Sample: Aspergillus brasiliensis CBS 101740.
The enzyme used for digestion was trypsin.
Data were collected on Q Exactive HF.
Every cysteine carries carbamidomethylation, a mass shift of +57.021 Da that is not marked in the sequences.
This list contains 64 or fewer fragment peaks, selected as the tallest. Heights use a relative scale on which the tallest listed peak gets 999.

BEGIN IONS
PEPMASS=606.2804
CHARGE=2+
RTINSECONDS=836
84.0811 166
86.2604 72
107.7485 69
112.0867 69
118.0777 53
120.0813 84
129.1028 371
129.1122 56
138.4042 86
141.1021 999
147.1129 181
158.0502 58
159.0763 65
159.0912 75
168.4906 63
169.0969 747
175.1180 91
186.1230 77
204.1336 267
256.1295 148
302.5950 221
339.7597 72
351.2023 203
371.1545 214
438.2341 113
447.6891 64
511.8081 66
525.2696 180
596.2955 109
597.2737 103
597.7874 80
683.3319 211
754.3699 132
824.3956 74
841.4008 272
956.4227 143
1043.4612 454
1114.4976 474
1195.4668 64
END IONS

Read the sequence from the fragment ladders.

Precursor m/z 606.2804, charge 2+, neutral mass 1210.546 Da.

Reading the y ions from the C-terminus, with water plus a proton (19.018) as the start:
y1 147.1129: +128.0951 = K
y2 204.1336: +57.0207 = G
y3 351.2023: +147.0687 = F
y4 438.2341: +87.0318 = S
y5 525.2696: +87.0355 = S
y6 596.2955: +71.0259 = A
y7 683.3319: +87.0364 = S
y8 754.3699: +71.0380 = A
y9 841.4008: +87.0309 = S
y10 956.4227: +115.0219 = D
y11 1043.4612: +87.0385 = S
y12 1114.4976: +71.0364 = A
Going from the last y ion to the whole peptide (MH+): 97.06 = P

b-ion ladder, read starting at the N-terminus, from a single proton (1.007):
b2 169.0969: +168.0896 = tentatively A + P, order unknown
b3 256.1295: +87.0326 = S
b4 371.1545: +115.0250 = D

Spectrum assigned to PASDSASASSFGK (calc. 1210.547 Da).

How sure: 99%
Assignments:
147.11: y(1) +K
204.13: y(2) +G
351.20: y(3) +F
438.23: y(4) +S
525.27: y(5) +S
596.30: y(6) +A
683.33: y(7) +S
754.37: y(8) +A
841.40: y(9) +S
956.42: y(10) +D
1043.46: y(11) +S
1114.50: y(12) +A
169.10: b(2) +PA
256.13: b(3) +S
371.15: b(4) +D
129.10: y(1)-H2O
186.12: y(2)-H2O
141.10: a(2)
597.27: prec-H2O^2
159.08: int. AS
84.08: imm(K-NH3)
120.08: imm(F)